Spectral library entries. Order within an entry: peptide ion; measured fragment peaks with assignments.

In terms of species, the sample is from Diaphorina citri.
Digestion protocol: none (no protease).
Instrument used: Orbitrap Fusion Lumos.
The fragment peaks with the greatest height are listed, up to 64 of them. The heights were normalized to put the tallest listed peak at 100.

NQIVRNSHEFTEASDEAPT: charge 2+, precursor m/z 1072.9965
106.600 -> 3
106.738 -> 3
110.071 -> 3 H immonium
111.450 -> 3
120.464 -> 3
126.055 -> 28
129.102 -> 8
129.202 -> 3
138.055 -> 20
144.066 -> 7
163.795 -> 4
164.699 -> 5
168.065 -> 6
169.097 -> 4 internal AP
186.076 -> 27
199.108 -> 5 y2-H2O+
204.086 -> 36
217.118 -> 100 y2+
243.110 -> 17 b2+
251.452 -> 4
288.156 -> 8 y3+
290.698 -> 4
356.195 -> 6 b3+
400.212 -> 5
403.148 -> 10 internal EASD
475.253 -> 6
531.105 -> 5
539.775 -> 34 b9++
613.313 -> 17 b10++
613.942 -> 5
654.831 -> 18 b11-H2O++
663.837 -> 19 b11++
714.351 -> 7
716.594 -> 4
719.354 -> 25 b12-H2O++
725.409 -> 5 b6+
728.352 -> 42 b12++
754.864 -> 8 b13-H2O++
763.874 -> 56 b13++
798.385 -> 10 b14-H2O++
807.396 -> 16 b14++
807.880 -> 7
812.437 -> 6 b7+
846.899 -> 5
855.904 -> 9 b15-H2O++
856.401 -> 23 b15-NH3++
864.898 -> 75 b15++
915.429 -> 16
920.419 -> 9 b16-H2O++
920.921 -> 22 b16-NH3++
929.422 -> 89 b16++
949.507 -> 24 b8+
956.441 -> 8 b17-NH3++
964.940 -> 64 b17++
1050.542 -> 6 a9+
1064.005 -> 6 p-H2O++
1064.493 -> 6 p-NH3++
1078.535 -> 36 b9+
1225.612 -> 21 b10+
1455.693 -> 9 b12+
Estimated confidence: very strong, 99%